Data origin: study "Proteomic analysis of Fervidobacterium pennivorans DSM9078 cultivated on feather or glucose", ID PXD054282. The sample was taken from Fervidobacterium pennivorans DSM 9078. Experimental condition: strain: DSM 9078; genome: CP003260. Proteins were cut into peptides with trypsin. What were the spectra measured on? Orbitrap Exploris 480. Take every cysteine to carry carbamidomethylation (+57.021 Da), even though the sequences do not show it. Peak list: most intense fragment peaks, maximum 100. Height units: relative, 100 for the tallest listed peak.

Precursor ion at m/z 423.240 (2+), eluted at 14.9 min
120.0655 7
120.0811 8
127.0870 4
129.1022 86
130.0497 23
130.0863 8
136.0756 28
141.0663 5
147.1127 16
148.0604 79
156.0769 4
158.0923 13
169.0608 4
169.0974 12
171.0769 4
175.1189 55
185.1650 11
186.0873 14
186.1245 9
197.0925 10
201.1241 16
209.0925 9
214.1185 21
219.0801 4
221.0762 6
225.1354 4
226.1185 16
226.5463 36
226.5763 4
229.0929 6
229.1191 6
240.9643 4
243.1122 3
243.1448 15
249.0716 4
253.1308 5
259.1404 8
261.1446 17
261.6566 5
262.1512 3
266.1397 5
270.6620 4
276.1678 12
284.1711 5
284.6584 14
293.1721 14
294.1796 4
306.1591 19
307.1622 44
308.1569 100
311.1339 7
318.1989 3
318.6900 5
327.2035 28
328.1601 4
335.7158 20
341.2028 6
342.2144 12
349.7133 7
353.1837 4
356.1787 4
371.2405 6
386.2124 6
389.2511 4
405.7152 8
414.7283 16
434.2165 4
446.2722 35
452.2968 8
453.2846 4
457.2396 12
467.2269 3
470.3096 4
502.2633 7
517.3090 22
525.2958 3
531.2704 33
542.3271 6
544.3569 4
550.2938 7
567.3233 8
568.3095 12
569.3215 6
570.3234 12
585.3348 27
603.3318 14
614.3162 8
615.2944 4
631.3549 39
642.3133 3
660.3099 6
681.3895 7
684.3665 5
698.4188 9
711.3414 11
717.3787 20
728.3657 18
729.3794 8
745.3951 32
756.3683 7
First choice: KNITQIE, 75%
Fragment assignments: [(148.0604, "y1"), (585.3348, "b5"), (130.0497, "y1-H2O"), (717.3787, "y6"), (261.1446, "y2"), (226.1185, "b2-NH3"), (414.7283, "parent-NH3^2"), (243.1448, "b2"), (293.1721, "b5^2"), (603.3318, "y5"), (284.6584, "b5-NH3^2"), (568.3095, "b5-NH3"), (457.2396, "NITQ internal"), (698.4188, "b6"), (567.3233, "b5-H2O"), (349.7133, "b6^2"), (681.3895, "b6-NH3"), (341.2028, "b6-NH3^2"), (225.1354, "b2-H2O")]